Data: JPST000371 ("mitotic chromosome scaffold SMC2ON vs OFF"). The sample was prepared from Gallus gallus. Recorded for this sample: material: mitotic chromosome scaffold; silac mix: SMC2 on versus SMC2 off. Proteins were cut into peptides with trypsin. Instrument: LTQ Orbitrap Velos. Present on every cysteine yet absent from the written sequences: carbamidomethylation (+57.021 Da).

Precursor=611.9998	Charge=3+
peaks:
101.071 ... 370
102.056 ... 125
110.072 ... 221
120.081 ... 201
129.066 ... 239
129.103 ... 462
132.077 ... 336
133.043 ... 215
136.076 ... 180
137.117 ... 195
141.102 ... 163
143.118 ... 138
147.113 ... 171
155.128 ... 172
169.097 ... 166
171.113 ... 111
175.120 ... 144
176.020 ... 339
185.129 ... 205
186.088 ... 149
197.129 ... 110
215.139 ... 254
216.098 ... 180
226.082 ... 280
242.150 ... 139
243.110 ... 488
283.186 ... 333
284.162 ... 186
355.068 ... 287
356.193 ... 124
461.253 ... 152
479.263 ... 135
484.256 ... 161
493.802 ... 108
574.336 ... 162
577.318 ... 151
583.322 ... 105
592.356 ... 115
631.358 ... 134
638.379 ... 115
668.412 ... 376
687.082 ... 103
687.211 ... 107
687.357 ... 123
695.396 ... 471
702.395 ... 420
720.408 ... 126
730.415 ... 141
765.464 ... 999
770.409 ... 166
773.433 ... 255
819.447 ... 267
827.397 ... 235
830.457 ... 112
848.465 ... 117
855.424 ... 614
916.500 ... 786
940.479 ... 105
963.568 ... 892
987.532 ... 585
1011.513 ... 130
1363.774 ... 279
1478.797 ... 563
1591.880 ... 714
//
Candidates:
1. NQLDSGQKPTPPTVVPR: 90%
Theoretical neutral mass: 1832.9745 Da; Bonds covered: 7 of 16; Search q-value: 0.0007; Observed mass: 1832.978 Da
Peak labels: 175.120 (y1) | 668.412 (y6) | 765.464 (y7) | 963.568 (y9) | 1363.774 (y13) | 1478.797 (y14) | 1591.880 (y15) | 243.110 (b2) | 356.193 (b3) | 226.082 (b2-NH3) | 101.071 (imm(Q))